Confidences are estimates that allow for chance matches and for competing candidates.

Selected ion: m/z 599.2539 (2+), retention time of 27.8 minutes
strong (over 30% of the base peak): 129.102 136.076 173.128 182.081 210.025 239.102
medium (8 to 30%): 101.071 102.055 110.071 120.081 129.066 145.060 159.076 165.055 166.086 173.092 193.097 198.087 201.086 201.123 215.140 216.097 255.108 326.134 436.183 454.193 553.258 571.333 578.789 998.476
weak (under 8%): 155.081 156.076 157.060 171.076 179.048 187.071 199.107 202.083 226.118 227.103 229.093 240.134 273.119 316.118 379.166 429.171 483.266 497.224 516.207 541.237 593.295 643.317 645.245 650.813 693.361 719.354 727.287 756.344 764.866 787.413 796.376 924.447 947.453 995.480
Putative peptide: AENNSEVGASGY
Estimated confidence: very high
PTMs: none | Formula: C48H72N14O22 | Calculated monoisotopic mass: 1196.4946 Da | Mass error: -1.1 ppm | Matched intensity: 42% | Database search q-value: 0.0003 | From protein: ATP-dependent RNA helicase A (DHX9, Q08211) | Protein's organism: Homo sapiens | Precursor neutral mass: 1196.493 Da | Specificity: one end was not made by the enzyme
Annotation:
y_1	182.081
y_2	239.102
y_3	326.134
y_5	454.193
y_6	553.258
b_2	201.086
b_4	429.171
b_5	516.207
b_6	645.245
y_5-H2O	436.183
b_7-NH3	727.287
a_2	173.092
GAS-H2O internal	198.087
GAS internal	216.097
GASG internal	273.119
immonium E	102.055
immonium Y	136.076

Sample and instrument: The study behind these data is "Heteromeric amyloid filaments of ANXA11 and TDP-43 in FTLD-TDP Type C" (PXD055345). Species: Homo sapiens. Conditions of this sample: material: prefrontal cortex, sarkosyl-insoluble filament extract; clinical group: FTLD-TDP type C; extract: sarkosyl-insoluble, chymotrypsin digest; fraction: 1. The proteins underwent chymotrypsin digestion. Instrument: Q Exactive Plus, HCD.